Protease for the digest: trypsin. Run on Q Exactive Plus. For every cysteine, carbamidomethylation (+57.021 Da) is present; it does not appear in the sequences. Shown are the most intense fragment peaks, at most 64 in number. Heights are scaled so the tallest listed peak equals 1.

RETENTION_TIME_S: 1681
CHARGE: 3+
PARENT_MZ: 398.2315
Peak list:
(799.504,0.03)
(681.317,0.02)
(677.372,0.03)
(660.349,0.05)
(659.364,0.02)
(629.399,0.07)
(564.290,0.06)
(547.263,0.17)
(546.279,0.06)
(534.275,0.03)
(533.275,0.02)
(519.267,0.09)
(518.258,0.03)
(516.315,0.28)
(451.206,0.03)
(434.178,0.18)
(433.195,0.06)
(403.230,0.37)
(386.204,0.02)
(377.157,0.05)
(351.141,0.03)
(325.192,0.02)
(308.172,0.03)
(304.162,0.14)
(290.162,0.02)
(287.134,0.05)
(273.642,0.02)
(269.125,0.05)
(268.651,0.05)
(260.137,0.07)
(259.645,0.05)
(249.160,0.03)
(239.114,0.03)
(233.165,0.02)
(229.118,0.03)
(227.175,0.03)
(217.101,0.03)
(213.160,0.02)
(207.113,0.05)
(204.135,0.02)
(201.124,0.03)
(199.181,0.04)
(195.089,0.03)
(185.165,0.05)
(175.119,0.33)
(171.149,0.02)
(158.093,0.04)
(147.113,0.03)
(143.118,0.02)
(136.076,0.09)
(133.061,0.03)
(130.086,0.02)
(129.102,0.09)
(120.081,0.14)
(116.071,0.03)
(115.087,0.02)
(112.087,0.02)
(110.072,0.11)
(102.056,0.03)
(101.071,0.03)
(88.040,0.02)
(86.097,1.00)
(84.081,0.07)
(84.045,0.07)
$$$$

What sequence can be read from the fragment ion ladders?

At charge 3+, a precursor m/z of 398.2315 gives a neutral mass of 1191.673 Da.

The y ions, taken from the C-terminus, build up from water plus a proton (19.018):
y1 175.119: +156.101 = R
y2 304.162: +129.043 = E
y3 403.230: +99.068 = V
y4 516.315: +113.085 = L/I
y5 629.399: +113.084 = L/I
y7 799.504: +170.105 = a gap that could be A + V, or G + L/I
From the last y ion up to MH+: 393.18 = a gap, not read here

In the b series, reading runs from the N-terminus and begins at a proton (1.007):
b ion 451.206: +450.199 = a gap, not read here
b ion 564.290: +113.084 = L/I
b ion 677.372: +113.082 = L/I

Given the precursor mass, the b ion at 451.206 and the y ion at 799.504 break bonds that are 57.02 apart: G

From these steps alone: [gap 393.18]GLLLVER. I and L are not distinguished.

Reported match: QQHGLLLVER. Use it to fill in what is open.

393.18 = QQH (calculated 393.176)
The peptide's calculated mass is 1191.672 Da.

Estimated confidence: almost certain, 99%
Fragment annotation: 86.097 imm L/I | 403.230 y_3 | 175.119 y_1 | 516.315 y_4 | 434.178 b_4-NH3 | 547.263 b_5-NH3 | 304.162 y_2 | 110.072 imm H | 629.399 y_5 | 84.045 imm E-H2O | 564.290 b_5 | 546.279 b_5-H2O | 433.195 b_4-H2O | 185.165 int LV-CO | 377.157 b_3-NH3 | 287.134 y_2-NH3 | 660.349 b_6-NH3 | 199.181 int LL-CO | 158.093 y_1-NH3 | 451.206 b_4 | 308.172 int HGL | 799.504 y_7 | 201.124 int VE-CO | 102.056 imm E | 217.101 b_4-H2O²⁺ | 101.071 a_1 | 195.089 int HG | 229.118 int VE | 677.372 b_6 | 239.114 b_2-H2O | 227.175 int LL | 213.160 int LV | 386.204 y_3-NH3 | 659.364 b_6-H2O | 273.642 b_5-H2O²⁺ | 112.087 imm R-NH3